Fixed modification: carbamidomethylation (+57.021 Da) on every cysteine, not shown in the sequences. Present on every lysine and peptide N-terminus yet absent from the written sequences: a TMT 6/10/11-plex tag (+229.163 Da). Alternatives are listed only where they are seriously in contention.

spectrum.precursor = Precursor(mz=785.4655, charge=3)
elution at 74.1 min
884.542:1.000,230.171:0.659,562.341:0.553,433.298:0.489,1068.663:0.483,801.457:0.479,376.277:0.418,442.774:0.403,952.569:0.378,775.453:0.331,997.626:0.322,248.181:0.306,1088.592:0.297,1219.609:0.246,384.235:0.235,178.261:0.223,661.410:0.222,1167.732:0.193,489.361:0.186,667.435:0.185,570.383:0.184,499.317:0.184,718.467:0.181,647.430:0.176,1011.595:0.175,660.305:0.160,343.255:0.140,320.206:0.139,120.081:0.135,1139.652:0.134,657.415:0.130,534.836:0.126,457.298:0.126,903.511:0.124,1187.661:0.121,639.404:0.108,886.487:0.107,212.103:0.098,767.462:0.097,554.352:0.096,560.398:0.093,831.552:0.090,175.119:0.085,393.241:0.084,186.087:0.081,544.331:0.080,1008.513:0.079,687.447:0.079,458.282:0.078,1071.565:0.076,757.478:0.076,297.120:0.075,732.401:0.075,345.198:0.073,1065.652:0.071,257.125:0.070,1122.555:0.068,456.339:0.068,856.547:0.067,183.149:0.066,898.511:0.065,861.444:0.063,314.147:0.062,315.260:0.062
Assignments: 186.087 internal GQ, 230.171 whole tag, 257.125 internal QQ, 314.147 internal GQQ, 315.260 a1+, 343.255 b1+, 376.277 y1+, 433.298 y2+, 457.298 b2+, 544.331 y3-H2O+, 562.341 y3+, 570.383 b3+, 639.404 b4-H2O+, 657.415 b4+, 661.410 y4+, 767.462 b5-H2O+, 775.453 y5+, 856.547 a6+, 884.542 b6+, 886.487 y6-NH3+, 903.511 y6+, 997.626 b7+, 1068.663 b8+, 1071.565 y8-NH3+, 1088.592 y8+, 1167.732 b9+, 1187.661 y9+
Hits:
1) INISQVIAVVGQQNVEGK	0.99
Mods: only the fixed ones
Monoisotopic mass: 2353.3735 Da
Share of listed intensity explained: 54%
Backbone bonds with an ion: 15 of 17
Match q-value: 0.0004
Precursor neutral mass: 2353.375 Da
Order not shown by the fragments: Q5-V6, G11-Q12
Further peaks fit a co-eluting peptide: PGGLLLGDLAPNFEANTTIGR (3+, m/z 785.77): 175.119 y1+, 554.352 b4+, 667.435 b5+, 732.401 y7+, 861.444 y8+, 952.569 b8+, 1008.513 y9+, 1065.652 b9+, 1122.555 y10+, 1219.609 y11+

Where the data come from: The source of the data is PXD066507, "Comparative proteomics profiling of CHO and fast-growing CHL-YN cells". The specimen is from Cricetulus griseus. Cleavage enzyme: trypsin. Acquisition: HCD on Orbitrap Fusion Lumos.